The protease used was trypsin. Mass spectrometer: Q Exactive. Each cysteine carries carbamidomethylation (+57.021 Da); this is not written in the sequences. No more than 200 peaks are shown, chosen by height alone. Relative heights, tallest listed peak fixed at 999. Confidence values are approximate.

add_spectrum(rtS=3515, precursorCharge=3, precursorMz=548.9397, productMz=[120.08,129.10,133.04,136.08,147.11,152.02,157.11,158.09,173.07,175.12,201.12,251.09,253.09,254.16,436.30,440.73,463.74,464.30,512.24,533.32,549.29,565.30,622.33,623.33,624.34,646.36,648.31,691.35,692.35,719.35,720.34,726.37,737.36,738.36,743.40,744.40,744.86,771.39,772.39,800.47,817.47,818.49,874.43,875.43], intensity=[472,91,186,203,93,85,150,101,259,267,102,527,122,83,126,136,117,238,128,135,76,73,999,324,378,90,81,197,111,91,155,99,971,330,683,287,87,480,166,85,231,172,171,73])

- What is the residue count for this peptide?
  Number of residues: 13.

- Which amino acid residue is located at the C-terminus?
  That is arginine (R).

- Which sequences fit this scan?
  RPPLCFHN(+0.98)GVQYR
Assignment confidence: near certain, 99%

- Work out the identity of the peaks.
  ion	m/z
y1	175.12
y4	565.30
y5	622.33
y6	737.36
y7	874.43
y12 2+	744.86
b2	254.16
b4	464.30
b5	624.34
b6	771.39
b8 2+	512.24
y1-H2O	157.11
y1-NH3	158.09
y6-NH3	720.34
a4	436.30
a6	743.40
int. HN(+0.98)	253.09
immonium F	120.08
immonium C(cam)	133.04
immonium Y	136.08
y5 13C	623.33
y6 13C	738.36
a6 13C	744.40
b6 13C	772.39
y7 13C	875.43

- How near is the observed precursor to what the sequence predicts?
  Theory gives m/z 548.9403; the error is then -1.1 ppm.

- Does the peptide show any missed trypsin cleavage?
  None were missed.

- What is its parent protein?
  Thrombospondin-1 (Thbs1, A0A0G2JV24), residues 315 to 327.

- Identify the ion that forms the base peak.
  m/z 622.33 is labelled y5, which refers to the last 5 residues (GVQYR), charge 1+.